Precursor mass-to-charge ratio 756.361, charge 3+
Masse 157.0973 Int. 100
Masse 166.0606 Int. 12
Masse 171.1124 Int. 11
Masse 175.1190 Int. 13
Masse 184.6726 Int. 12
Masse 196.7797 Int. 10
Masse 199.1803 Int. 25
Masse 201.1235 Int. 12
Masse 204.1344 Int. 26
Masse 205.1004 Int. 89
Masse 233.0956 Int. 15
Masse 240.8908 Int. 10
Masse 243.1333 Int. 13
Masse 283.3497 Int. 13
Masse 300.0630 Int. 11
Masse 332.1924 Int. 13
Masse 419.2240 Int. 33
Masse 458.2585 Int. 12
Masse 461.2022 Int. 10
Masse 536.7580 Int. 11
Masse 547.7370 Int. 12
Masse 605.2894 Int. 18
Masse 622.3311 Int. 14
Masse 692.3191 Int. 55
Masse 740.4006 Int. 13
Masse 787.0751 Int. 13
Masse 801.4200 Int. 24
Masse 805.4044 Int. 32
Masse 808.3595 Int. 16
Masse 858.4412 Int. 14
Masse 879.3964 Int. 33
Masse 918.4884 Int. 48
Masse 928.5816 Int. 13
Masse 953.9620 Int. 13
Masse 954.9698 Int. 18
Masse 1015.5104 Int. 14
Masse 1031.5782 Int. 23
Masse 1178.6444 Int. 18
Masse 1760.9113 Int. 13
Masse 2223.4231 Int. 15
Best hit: TMQSEFNNHFILISGESGAGK
ID confidence: 0.99
Alternative assignments: none
Modified residues: none
Chemical formula: C98H151N27O33S
Monoisotopic mass: 2266.0688 Da
Matched intensity: 45%
From protein: Myosin IHb (myo1hb, A0A8C4I6B6)
Protein positions: 105-125
Order not fixed by the main ion series: T1-M2, S4-H9, G15-E16, G18-A19, G20-K21
Matched peaks:
| m/z | ion |
|---|---|
| 204.1344 | y2 |
| 332.1924 | y4 |
| 419.2240 | y5 |
| 605.2894 | y7 |
| 692.3191 | y8 |
| 805.4044 | y9 |
| 918.4884 | y10 |
| 1031.5782 | y11 |
| 1178.6444 | y12 |
| 953.9620 | y18(2+) |
| 233.0956 | b2 |
| 205.1004 | a2 |
| 201.1235 | internal IS |

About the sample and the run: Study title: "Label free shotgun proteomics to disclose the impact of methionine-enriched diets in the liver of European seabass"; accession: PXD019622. Sample origin: Dicentrarchus labrax. Conditions of this sample: material: liver; time: 85 days of feeding. Enzymatic digestion was performed using trypsin. Tandem mass spectra were obtained on Q Exactive.